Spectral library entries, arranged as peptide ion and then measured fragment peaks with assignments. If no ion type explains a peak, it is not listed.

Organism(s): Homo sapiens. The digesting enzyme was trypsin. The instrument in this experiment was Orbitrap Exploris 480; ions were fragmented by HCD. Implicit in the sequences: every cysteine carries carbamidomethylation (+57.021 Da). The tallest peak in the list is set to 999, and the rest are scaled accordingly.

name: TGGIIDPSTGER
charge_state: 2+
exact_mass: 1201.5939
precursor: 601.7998
x: [131.080,143.117,159.076,171.112,175.118,201.123,216.097,228.135,229.119,301.185,323.662,329.181,414.270,442.264,549.261,557.289,646.312,761.338,874.422,1044.528]
int: [29,76,62,25,86,33,272,23,24,400,27,253,30,42,22,31,999,422,558,47]
label: ["a2","internal-GI-CO","b2","internal-GI","y1","internal-ID-CO","b3","internal-GGI","internal-ID","a4","y6++","b4","a5","b5","y5","b6","y6","y7","y8","y10"]
Estimated probability: 99%